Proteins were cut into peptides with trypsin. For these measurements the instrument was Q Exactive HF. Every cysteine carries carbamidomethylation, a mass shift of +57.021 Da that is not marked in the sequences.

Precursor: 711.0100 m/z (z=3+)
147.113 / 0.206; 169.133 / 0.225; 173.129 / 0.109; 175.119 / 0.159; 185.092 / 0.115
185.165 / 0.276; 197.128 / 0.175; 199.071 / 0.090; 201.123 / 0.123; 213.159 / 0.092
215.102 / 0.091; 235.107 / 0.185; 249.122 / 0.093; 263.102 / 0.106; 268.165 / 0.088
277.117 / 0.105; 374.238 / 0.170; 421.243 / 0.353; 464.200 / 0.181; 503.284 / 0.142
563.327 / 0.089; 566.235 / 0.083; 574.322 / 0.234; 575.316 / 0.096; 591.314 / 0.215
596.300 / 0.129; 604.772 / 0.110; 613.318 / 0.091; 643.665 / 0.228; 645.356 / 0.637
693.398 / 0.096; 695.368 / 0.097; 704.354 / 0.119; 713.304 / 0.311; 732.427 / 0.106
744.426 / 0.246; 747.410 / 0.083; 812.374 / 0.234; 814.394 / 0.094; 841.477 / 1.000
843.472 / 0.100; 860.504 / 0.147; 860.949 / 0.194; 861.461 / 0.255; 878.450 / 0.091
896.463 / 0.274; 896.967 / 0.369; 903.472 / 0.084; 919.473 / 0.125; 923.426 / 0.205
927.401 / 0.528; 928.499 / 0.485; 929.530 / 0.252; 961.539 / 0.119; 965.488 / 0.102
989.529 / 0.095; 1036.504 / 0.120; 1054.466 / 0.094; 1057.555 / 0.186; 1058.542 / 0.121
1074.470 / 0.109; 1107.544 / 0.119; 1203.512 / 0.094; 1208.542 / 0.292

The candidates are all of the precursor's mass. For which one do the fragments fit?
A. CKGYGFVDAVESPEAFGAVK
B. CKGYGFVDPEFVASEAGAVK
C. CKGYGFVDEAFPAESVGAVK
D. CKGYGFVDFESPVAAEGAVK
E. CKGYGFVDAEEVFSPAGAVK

D

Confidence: very strong
What each peak is: y1 at 147.113, internal PV-28 at 169.133, internal SP at 185.092, internal PV at 197.128, internal VD at 215.102, internal DF-28 at 235.107, internal FE-28 at 249.122, internal DF at 263.102, internal PVA at 268.165, internal FE at 277.117, y4 at 374.238, y9^2 at 421.243, b8^2 at 464.200, y5 at 503.284, b5 at 566.235, y6 at 574.322, y7 at 645.356, b6 at 713.304, y8 at 744.426, b7 at 812.374, y9 at 841.477, b8 at 927.401, y10 at 928.499, y11 at 1057.555, b9 at 1074.470, b10 at 1203.512
Further peaks fit a co-eluting peptide: VIGPMSNMPEFAK/2 at m/z 710.85, with b2 at 213.159, y5 at 591.314, y8 at 923.426, y9 at 1054.466, y11 at 1208.542